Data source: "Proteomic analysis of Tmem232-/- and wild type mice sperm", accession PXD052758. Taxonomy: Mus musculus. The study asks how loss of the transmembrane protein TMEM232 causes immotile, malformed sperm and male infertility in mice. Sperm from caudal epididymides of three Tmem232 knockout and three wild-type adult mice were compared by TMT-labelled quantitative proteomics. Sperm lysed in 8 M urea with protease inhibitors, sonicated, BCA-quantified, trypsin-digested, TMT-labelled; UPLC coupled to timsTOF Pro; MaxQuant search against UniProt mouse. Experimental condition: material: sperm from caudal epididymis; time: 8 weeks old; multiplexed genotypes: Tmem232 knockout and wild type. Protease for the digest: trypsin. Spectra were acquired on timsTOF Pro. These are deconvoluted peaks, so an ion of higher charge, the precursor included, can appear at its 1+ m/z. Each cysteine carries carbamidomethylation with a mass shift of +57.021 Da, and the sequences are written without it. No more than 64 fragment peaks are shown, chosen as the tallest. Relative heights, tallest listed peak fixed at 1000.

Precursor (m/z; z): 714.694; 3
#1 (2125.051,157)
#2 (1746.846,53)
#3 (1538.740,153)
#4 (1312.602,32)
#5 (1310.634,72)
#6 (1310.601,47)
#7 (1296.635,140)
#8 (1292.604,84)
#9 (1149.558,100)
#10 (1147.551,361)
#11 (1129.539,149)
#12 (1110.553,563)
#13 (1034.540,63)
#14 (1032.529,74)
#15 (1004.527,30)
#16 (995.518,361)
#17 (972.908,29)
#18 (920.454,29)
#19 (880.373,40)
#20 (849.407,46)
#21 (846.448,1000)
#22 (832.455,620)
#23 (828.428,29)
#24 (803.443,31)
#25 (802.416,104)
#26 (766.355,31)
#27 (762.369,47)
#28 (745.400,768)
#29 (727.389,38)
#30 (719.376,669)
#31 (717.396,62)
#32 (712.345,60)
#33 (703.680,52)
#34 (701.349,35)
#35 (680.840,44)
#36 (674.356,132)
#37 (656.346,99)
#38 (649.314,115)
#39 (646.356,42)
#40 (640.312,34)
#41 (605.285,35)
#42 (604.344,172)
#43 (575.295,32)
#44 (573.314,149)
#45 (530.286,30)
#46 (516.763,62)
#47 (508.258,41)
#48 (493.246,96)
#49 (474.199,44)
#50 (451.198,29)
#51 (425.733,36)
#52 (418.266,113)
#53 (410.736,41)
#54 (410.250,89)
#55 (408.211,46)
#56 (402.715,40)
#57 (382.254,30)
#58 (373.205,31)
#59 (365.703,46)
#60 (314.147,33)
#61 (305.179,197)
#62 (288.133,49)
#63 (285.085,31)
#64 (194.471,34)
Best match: RPGVYTATWDYLDWIASK (confidence 99%)
Mods: none
Calculated mass: 2141.0582 Da
Cleavages seen: 12 of 17
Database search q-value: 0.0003
Species: Mus musculus
Residues whose order the peaks leave open: R1-V4, A16-K18
Marked peaks:
y3: 305.179
y4: 418.266
y5: 604.344
y6: 719.376
y7: 832.455
y8: 995.518
y9: 1110.553
y10: 1296.635
b4: 410.250
b5: 573.314
b6: 674.356
b7: 745.400
b7 2+: 373.205
b8: 846.448
b9: 1032.529
b9 2+: 516.763
b10: 1147.551
b11: 1310.601
b12 2+: 712.345
b13: 1538.740
y6-H2O: 701.349
y7-NH3 2+: 408.211
y10-NH3 2+: 640.312
b6-H2O: 656.346
b7-H2O: 727.389
b8-H2O: 828.428
b9-NH3 2+: 508.258
b10-H2O: 1129.539
b11-H2O: 1292.604
a4: 382.254
a9: 1004.527
int TW: 288.133
int ATWD: 474.199